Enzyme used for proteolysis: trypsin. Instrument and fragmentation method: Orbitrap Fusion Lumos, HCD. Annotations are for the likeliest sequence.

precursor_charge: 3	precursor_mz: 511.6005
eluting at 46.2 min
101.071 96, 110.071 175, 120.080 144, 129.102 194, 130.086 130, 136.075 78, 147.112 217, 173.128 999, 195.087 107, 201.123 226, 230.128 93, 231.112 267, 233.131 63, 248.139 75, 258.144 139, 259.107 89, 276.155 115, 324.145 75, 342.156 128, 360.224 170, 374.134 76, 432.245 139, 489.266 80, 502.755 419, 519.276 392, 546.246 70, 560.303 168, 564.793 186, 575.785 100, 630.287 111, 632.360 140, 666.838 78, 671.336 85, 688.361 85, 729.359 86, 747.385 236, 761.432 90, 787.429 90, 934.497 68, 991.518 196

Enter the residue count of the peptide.
Residue count: 15.

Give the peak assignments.
147.112 (y_1 +K); 360.224 (y_4 +GGV); 489.266 (y_5 +E); 560.303 (y_6 +A); 688.361 (y_7 +Q); 787.429 (y_8 +V); 934.497 (y_9 +F); 991.518 (y_10 +G); 564.793 (y_11²⁺ +H); 666.838 (y_13²⁺ +FG); 201.123 (b_2 +TV); 129.102 (y_1-H2O); 130.086 (y_1-NH3); 671.336 (y_7-NH3); 173.128 (a_2); 195.087 (internal-GH); 342.156 (internal-FGH); 101.071 (immonium Q); 110.071 (immonium H); 120.080 (immonium F)

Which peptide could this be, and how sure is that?
1. TVFGHGFVQAEGGVK, probability 99%

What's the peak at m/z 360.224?
The peak at m/z 360.224 is the ion y_4, which here means the last 4 residues (GGVK), charge 1+.

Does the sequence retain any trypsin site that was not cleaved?
No missed cleavages.

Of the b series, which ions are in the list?
b2.

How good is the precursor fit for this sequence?
The computed m/z is 511.6001; the error is therefore +0.9 ppm.